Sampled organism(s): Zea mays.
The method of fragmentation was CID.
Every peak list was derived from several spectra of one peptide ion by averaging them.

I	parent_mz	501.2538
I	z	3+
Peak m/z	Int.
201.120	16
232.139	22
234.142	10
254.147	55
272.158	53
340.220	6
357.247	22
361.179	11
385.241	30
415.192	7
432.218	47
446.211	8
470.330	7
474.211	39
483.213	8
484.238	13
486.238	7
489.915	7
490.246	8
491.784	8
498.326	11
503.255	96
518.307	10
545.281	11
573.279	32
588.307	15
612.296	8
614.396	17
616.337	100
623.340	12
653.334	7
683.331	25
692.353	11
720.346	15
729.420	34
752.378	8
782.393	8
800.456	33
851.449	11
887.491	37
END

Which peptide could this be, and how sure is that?
RGMEVFVAQSYSK (confident, 99%)

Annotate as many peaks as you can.
234.142 = y2, 446.211 = a4, 474.211 = b4, 484.238 = y4, 545.281 = a5, 573.279 = b5, 612.296 = y5, 683.331 = y6, 692.353 = a6, 720.346 = b6, 782.393 = y7

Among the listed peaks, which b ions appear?
b4, b5 and b6.

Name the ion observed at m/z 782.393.
m/z 782.393, ion y7, the last 7 residues (VAQSYSK), charge 1+.

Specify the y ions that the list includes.
y2, y4, y5, y6 and y7.